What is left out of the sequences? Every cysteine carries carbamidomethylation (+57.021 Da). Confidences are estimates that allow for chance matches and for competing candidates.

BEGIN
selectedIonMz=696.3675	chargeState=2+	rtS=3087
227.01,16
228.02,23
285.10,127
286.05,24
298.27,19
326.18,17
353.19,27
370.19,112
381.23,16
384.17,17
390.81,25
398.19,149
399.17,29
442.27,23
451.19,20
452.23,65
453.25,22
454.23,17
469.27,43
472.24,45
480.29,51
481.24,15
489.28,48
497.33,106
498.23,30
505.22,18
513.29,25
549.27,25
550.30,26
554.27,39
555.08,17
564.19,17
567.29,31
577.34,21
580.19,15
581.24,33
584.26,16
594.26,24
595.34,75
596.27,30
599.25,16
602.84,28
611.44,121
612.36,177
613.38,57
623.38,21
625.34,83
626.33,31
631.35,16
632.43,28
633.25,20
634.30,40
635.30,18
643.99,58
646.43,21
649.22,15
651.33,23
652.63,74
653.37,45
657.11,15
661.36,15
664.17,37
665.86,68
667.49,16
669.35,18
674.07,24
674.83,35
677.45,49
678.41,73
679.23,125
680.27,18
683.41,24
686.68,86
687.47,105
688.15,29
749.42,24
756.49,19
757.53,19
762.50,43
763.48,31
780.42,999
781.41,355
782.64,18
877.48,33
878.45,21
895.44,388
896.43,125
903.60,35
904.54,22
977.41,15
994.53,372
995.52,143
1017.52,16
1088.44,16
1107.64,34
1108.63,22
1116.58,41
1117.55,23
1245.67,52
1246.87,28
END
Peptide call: GLNIVDPGHNVEK
Match confidence: 99%
PTMs: none; Formula: C60H98N18O20; Matched intensity: 69%; Bond coverage: 11 of 12; Species: Thermaerobacillus caldiproteolyticus; Measured neutral mass: 1390.720 Da; Residues whose order the peaks leave open: G1-L2
Annotated peaks: 780.42 y7 | 895.44 y8 | 994.53 y9 | 781.41 y7 13C | 612.36 b6 | 398.19 b4 | 995.52 y9 13C | 285.10 b3 | 896.43 y8 13C | 611.44 y11^2 | 370.19 a4 | 497.33 b5 | 687.47 prec-H2O^2 | 595.34 b6-NH3 | 613.38 b6 13C | 1245.67 b12 | 480.29 b5-NH3 | 489.28 y4 | 472.24 y4-NH3 | 469.27 a5 | 762.50 y7-H2O | 1116.58 b11 | 554.27 y10^2 | 903.60 b9 | 1107.64 y10 | 877.48 y8-H2O | 626.33 y5 | 596.27 b6-NH3 13C | 498.23 b5 13C | 399.17 b4 13C | 749.42 b8-NH3 | 594.26 b6-H2O | 683.41 y6 | 1117.55 b11 13C | 904.54 b9 13C | 1108.63 y10 13C | 1017.52 b10 | 481.24 b5-NH3 13C

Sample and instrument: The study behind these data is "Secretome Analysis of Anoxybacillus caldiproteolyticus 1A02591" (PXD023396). Sampled organism(s): Thermaerobacillus caldiproteolyticus. Proteolytic enzyme: trypsin. MS2 spectra: CID, acquired on LTQ Orbitrap Elite. Fragments were measured at unit resolution, so match them within 0.5 m/z.